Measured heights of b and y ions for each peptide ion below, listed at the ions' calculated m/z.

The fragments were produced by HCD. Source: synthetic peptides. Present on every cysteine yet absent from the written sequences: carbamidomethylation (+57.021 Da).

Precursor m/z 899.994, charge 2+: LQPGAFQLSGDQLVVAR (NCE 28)
175.119 → 30 (y1)
242.150 → 108 (b2)
246.156 → 15 (y2)
345.224 → 30 (y3)
467.261 → 11 (b5)
614.330 → 57 (b6)
742.388 → 13 (b7)
779.423 → 1000 (y15^2+)
843.452 → 16 (y16^2+)
857.484 → 45 (y8)
944.516 → 130 (y9)
1057.600 → 78 (y10)
1185.659 → 49 (y11)
1332.727 → 40 (y12)
1557.838 → 86 (y15)

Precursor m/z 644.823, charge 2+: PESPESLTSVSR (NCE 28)
175.119 → 25 (y1)
227.103 → 737 (b2)
262.151 → 46 (y2)
314.135 → 742 (b3)
361.219 → 23 (y3)
448.251 → 78 (y4)
488.259 → 274 (y9^2+)
531.775 → 331 (y10^2+)
540.230 → 40 (b5)
549.299 → 201 (y5)
662.383 → 111 (y6)
740.346 → 24 (b7)
749.415 → 254 (y7)
841.394 → 8 (b8)
878.458 → 121 (y8)
975.511 → 1000 (y9)
1062.543 → 915 (y10)
1191.585 → 178 (y11)

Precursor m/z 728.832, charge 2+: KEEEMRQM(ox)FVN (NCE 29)
133.061 → 170 (y1)
232.129 → 125 (y2)
258.145 → 109 (b2)
379.198 → 34 (y3)
387.187 → 56 (b3)
466.219 → 33 (b7^2+)
516.230 → 56 (b4)
539.736 → 211 (b8^2+)
613.271 → 779 (b9^2+)
647.271 → 43 (b5)
654.292 → 135 (y5)
662.805 → 1000 (b10^2+)
803.372 → 58 (b6)
810.393 → 66 (y6)
931.430 → 36 (b7)
941.433 → 87 (y7)
1070.476 → 85 (y8)
1078.466 → 66 (b8)
1199.518 → 215 (y9)
1225.534 → 63 (b9)
1324.602 → 31 (b10)
1328.561 → 118 (y10)

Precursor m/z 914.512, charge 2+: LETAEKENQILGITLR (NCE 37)
175.119 → 400 (y1)
243.134 → 706 (b2)
288.203 → 101 (y2)
344.182 → 335 (b3)
389.251 → 391 (y3)
415.219 → 107 (b4)
458.225 → 43 (b8^2+)
502.335 → 99 (y4)
522.254 → 15 (b9^2+)
544.261 → 60 (b5)
559.356 → 690 (y5)
642.885 → 169 (y11^2+)
672.440 → 701 (y6)
707.407 → 29 (y12^2+)
742.925 → 32 (y13^2+)
785.524 → 431 (y7)
793.449 → 73 (y14^2+)
801.399 → 127 (b7)
857.970 → 15 (y15^2+)
913.583 → 311 (y8)
915.442 → 47 (b8)
1027.626 → 840 (y9)
1043.500 → 50 (b9)
1156.668 → 1000 (y10)
1284.763 → 518 (y11)
1413.806 → 239 (y12)
1484.843 → 148 (y13)
1585.891 → 115 (y14)
1714.933 → 12 (y15)

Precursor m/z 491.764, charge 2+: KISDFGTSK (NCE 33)
147.113 → 157 (y1)
234.145 → 236 (y2)
242.186 → 68 (b2)
329.218 → 15 (b3)
335.193 → 105 (y3)
392.214 → 163 (y4)
444.245 → 67 (b4)
539.282 → 365 (y5)
591.314 → 13 (b5)
648.335 → 22 (b6)
654.309 → 96 (y6)
741.341 → 1000 (y7)
749.383 → 31 (b7)
836.415 → 82 (b8)
854.425 → 452 (y8)

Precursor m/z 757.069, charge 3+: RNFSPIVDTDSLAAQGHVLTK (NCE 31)
147.113 → 181 (y1)
248.160 → 255 (y2)
253.130 → 32 (b4^2+)
301.656 → 135 (b5^2+)
358.198 → 59 (b6^2+)
361.245 → 222 (y3)
391.730 → 32 (y7^2+)
407.732 → 127 (b7^2+)
418.220 → 48 (b3)
427.248 → 134 (y8^2+)
460.313 → 169 (y4)
462.767 → 177 (y9^2+)
465.246 → 187 (b8^2+)
505.252 → 388 (b4)
515.769 → 155 (b9^2+)
519.309 → 91 (y10^2+)
562.825 → 50 (y11^2+)
573.283 → 104 (b10^2+)
597.372 → 127 (y5)
616.799 → 258 (b11^2+)
620.338 → 38 (y12^2+)
654.393 → 395 (y6)
670.862 → 35 (y13^2+)
708.859 → 68 (b13^2+)
715.389 → 1000 (b6)
782.452 → 275 (y7)
814.457 → 700 (b7)
853.489 → 733 (y8)
905.448 → 154 (b17^2+)
924.526 → 882 (y9)
929.484 → 445 (b8)
954.982 → 107 (b18^2+)
1011.524 → 57 (b19^2+)
1030.532 → 78 (b9)
1037.610 → 146 (y10)
1124.642 → 159 (y11)
1145.559 → 196 (b10)
1232.591 → 278 (b11)
1239.669 → 95 (y12)
1340.717 → 48 (y13)
1345.675 → 80 (b12)
1416.712 → 46 (b13)
1455.744 → 84 (y14)
1487.749 → 43 (b14)

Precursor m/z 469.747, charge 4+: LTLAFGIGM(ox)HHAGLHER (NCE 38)
175.119 → 389 (y1)
215.139 → 563 (b2)
304.162 → 125 (y2)
410.215 → 274 (y7^2+)
441.220 → 199 (y3)
444.219 → 17 (y12^3+)
478.744 → 317 (y8^2+)
479.255 → 124 (b14^3+)
552.262 → 64 (y9^2+)
554.305 → 78 (y4)
580.773 → 222 (y10^2+)
611.326 → 543 (y5)
637.315 → 80 (y11^2+)
665.825 → 216 (y12^2+)
682.363 → 1000 (y6)
774.878 → 21 (y14^2+)
819.422 → 895 (y7)
956.481 → 276 (y8)

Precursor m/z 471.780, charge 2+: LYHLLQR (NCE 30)
175.119 → 91 (y1)
277.155 → 25 (b2)
303.178 → 54 (y2)
333.706 → 1000 (y5^2+)
414.214 → 228 (b3)
415.238 → 226 (y6^2+)
416.262 → 315 (y3)
527.298 → 29 (b4)
529.346 → 587 (y4)
640.382 → 13 (b5)
666.405 → 509 (y5)
768.440 → 2 (b6)
829.468 → 83 (y6)

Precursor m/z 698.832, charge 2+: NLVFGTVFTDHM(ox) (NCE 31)
166.053 → 357 (y1)
228.134 → 1000 (b2)
303.112 → 184 (y2)
327.203 → 977 (b3)
418.139 → 98 (y3)
519.187 → 142 (y4)
666.255 → 287 (y5)
765.324 → 104 (y6)
866.371 → 114 (y7)
923.393 → 491 (y8)
1070.461 → 914 (y9)
1169.530 → 329 (y10)

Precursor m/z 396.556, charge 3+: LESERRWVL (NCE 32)
132.102 → 82 (y1)
231.170 → 30 (y2)
243.134 → 21 (b2)
330.166 → 27 (b3)
365.230 → 196 (y5^2+)
386.209 → 15 (b6^2+)
429.751 → 24 (y6^2+)
473.267 → 575 (y7^2+)
528.783 → 254 (b8^2+)
537.788 → 1000 (y8^2+)
573.351 → 37 (y4)

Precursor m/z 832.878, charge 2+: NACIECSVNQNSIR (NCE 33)
175.119 → 147 (y1)
186.087 → 145 (b2)
288.203 → 52 (y2)
346.118 → 666 (b3)
375.235 → 107 (y3)
459.202 → 63 (b4)
489.278 → 148 (y4)
588.245 → 47 (b5)
617.337 → 130 (y5)
731.379 → 393 (y6)
748.275 → 13 (b6)
830.448 → 191 (y7)
835.307 → 10 (b7)
917.480 → 377 (y8)
934.376 → 6 (b8)
1077.511 → 653 (y9)
1206.553 → 1000 (y10)
1319.637 → 384 (y11)
1479.668 → 117 (y12)

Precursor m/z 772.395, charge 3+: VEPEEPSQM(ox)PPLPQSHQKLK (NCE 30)
147.113 → 41 (y1)
229.118 → 355 (b2)
260.197 → 54 (y2)
388.292 → 47 (y3)
483.280 → 163 (y8^2+)
636.875 → 404 (y11^2+)
710.392 → 48 (y12^2+)
740.441 → 50 (y6)
817.938 → 42 (y14^2+)
866.464 → 1000 (y15^2+)
930.985 → 215 (y16^2+)
965.553 → 482 (y8)
995.507 → 129 (y17^2+)
1044.033 → 425 (y18^2+)
1175.690 → 114 (y10)
1272.742 → 432 (y11)

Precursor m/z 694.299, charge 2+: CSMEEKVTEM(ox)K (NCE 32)
147.113 → 545 (y1)
248.070 → 808 (b2)
294.148 → 1000 (y2)
376.205 → 30 (y6^2+)
379.110 → 391 (b3)
423.191 → 147 (y3)
440.726 → 36 (y7^2+)
505.247 → 47 (y8^2+)
508.153 → 253 (b4)
524.238 → 641 (y4)
570.767 → 192 (y9^2+)
614.283 → 259 (y10^2+)
623.307 → 434 (y5)
637.196 → 202 (b5)
751.402 → 358 (y6)
765.291 → 75 (b6)
864.359 → 326 (b7)
880.444 → 322 (y7)
965.407 → 92 (b8)
1009.487 → 369 (y8)
1094.449 → 269 (b9)
1140.527 → 282 (y9)
1227.560 → 89 (y10)
1241.485 → 47 (b10)